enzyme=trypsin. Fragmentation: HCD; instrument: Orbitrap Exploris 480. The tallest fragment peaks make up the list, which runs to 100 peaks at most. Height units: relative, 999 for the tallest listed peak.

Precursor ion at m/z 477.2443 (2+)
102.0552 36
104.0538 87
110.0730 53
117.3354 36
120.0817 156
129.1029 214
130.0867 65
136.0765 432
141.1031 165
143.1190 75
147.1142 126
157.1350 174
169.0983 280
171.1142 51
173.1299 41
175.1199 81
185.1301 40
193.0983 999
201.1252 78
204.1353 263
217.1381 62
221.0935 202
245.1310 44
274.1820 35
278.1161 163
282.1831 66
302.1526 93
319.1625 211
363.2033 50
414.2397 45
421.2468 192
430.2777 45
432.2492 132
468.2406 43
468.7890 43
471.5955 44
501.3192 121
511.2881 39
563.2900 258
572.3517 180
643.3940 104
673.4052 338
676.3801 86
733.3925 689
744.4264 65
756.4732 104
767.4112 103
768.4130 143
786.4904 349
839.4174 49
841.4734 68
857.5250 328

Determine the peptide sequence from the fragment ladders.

The precursor has m/z 477.2443 and charge 2+, which gives a neutral mass of 952.474 Da.

Stepping through the y ions from the C-terminus, beginning from water plus a proton (19.018):
y1 147.1142: +128.0964 = K
y2 204.1353: +57.0211 = G
y3 319.1625: +115.0272 = D
y4 432.2492: +113.0867 = L/I
y5 563.2900: +131.0408 = M
y6 676.3801: +113.0901 = L/I
y7 733.3925: +57.0124 = G
From the end of the y ladder to the whole peptide (MH+): 220.09 = possibly G + Y

b ladder as read from the N-terminus, with a proton (1.007) as the base:
b2 221.0935: +220.0862 = possibly G + Y
b3 278.1161: +57.0226 = G

Sequence with mass gaps: [220.0862]GLMLDGK. Each L may be isoleucine.

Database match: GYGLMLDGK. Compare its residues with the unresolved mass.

220.0862 = GY (calculated 220.085)
The whole peptide comes to 952.469 Da, against 952.474 measured.

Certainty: 99%
Annotated peaks: 147.1142 = y1; 204.1353 = y2; 319.1625 = y3; 432.2492 = y4; 563.2900 = y5; 676.3801 = y6; 733.3925 = y7; 221.0935 = b2; 278.1161 = b3; 129.1029 = y1-H2O; 130.0867 = y1-NH3; 414.2397 = y4-H2O; 193.0983 = a2; 468.2406 = precursor-H2O^2+; 143.1190 = internal GL-CO; 171.1142 = internal GL; 104.0538 = immonium M; 136.0765 = immonium Y